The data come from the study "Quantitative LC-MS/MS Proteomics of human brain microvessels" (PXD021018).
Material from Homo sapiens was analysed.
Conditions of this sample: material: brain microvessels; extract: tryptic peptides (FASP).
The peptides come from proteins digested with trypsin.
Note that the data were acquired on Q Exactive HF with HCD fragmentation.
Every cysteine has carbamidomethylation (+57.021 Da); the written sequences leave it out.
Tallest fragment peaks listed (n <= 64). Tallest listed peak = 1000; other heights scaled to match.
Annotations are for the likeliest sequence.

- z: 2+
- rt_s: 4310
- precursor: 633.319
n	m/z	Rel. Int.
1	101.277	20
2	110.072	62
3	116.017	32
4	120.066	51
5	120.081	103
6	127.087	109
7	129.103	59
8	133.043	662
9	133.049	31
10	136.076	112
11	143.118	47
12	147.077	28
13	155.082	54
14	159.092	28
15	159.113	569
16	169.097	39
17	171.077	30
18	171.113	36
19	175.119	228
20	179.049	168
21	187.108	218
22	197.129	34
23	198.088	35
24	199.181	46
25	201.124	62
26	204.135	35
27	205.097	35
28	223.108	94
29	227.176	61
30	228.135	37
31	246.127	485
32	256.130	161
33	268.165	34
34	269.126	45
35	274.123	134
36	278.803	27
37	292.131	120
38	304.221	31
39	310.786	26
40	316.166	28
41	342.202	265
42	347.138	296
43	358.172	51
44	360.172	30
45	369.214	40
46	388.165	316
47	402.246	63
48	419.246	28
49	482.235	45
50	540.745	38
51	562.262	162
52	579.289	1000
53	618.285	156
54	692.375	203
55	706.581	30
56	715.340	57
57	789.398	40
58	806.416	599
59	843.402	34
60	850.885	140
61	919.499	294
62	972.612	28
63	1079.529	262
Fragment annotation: y1 175.12; y4 482.24; y5 579.29; y6 692.38; y7 806.42; y8 919.50; y9 1079.53; b2 187.11; b3 347.14; y5-17 562.26; b2-18 169.10; a2 159.11; int(PG-28) 127.09; int(PG) 155.08; int(IN) 228.14; int(CI-28) 246.13; int(LPG) 268.17; int(CI) 274.12; int(CIN) 388.17; C(cam) immonium 133.04; Y immonium 136.08
Putative IDs: {"SVCINLPGSYR": 0.99}
Backbone bonds with an ion: 7 of 10
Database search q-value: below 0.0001
Protein's organism: Homo sapiens
Peptide ends: one end was not made by the enzyme
Order taken from the database: S1-V2, G8-Y10